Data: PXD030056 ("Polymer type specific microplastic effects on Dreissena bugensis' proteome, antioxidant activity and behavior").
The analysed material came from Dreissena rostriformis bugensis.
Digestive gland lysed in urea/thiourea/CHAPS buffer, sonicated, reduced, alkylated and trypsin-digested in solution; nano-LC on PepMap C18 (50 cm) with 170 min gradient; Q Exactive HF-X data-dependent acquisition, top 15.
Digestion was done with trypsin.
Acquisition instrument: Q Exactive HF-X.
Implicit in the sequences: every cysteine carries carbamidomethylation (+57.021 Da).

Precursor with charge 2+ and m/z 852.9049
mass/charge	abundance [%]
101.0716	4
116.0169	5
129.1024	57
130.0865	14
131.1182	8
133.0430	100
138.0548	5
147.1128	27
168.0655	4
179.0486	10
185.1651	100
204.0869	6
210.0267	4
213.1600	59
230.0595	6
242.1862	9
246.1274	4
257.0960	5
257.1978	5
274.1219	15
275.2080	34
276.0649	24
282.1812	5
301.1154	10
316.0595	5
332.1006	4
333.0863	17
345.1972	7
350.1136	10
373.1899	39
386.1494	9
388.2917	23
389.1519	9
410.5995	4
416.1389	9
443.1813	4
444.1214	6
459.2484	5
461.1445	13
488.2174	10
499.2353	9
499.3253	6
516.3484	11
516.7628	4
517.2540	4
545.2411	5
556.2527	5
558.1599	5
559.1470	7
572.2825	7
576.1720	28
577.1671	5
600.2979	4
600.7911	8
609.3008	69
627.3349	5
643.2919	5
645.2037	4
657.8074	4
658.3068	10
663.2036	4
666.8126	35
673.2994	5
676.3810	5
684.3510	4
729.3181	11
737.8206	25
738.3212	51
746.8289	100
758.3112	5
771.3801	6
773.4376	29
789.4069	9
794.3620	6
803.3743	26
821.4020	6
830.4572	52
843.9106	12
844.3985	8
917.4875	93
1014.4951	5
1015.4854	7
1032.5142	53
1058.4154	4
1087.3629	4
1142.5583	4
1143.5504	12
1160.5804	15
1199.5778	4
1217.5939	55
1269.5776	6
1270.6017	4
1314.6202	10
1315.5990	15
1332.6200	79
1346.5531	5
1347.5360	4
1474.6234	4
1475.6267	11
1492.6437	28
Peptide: VLCN(deam)GQDSGPCQLKK
Estimated confidence: 0.99
Modified residues: deamidation on N4 | Formula: C69H117N21O25S2 | Theoretical neutral mass: 1703.7971 Da | Error: -1.1 ppm | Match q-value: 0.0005 | Source protein: MD-2-related lipid-recognition domain-containing protein (DPMN_088796, A0A9D4QY75) | Position in protein: 36-50
Explained peaks:
- 133.04: immonium C(cam)
- 185.17: a2
- 746.83: y13(2+)
- 917.49: y8
- 1332.62: y12
- 609.30: y11(2+)
- 213.16: b2
- 129.10: y1-18
- 1217.59: y11
- 1032.51: y9
- 830.46: y7
- 738.32: y13-17(2+)
- 373.19: b3
- 666.81: y12(2+)
- 275.21: y2
- 773.44: y6
- 1492.64: y13
- 147.11: y1
- 803.37: y14(2+)
- 737.82: y13-18(2+)
- 276.06: int(CN(deam))
- 388.29: y3
- 333.09: int(CN(deam)G)
- 274.12: int(LC)
- 1160.58: y10
- 1315.60: y12-17
- 130.09: y1-17
- 461.14: int(CN(deam)GQ)
- 1143.55: y10-17
- 1475.63: y13-17
- 516.35: y4
- 1314.62: y12-18
- 488.22: b4
- 301.12: int(N(deam)GQ)
- 658.31: y12-17(2+)
- 242.19: int(LK)
- 416.14: int(N(deam)GQD)
- 386.15: int(PCQ)
- 389.15: int(LCN(deam))
- 499.24: int(PCQL)
- 844.40: precursor-17(2+)
- 600.79: y11-17(2+)
- 345.20: a3
- 572.28: y10-17(2+)
- 1015.49: y9-17
- 499.33: y4-17
- 794.36: y14-18(2+)
- 676.38: y5
- 459.25: y8(2+)
- 673.30: b6
- 545.24: b5
- 257.20: y2-18
- 1014.50: y9-18
- 1142.56: y10-18
- 516.76: y9(2+)
- 600.30: y11-18(2+)
- 246.13: int(LC-28)
- 657.81: y12-18(2+)
- 1199.58: y11-18
- 101.07: immonium Q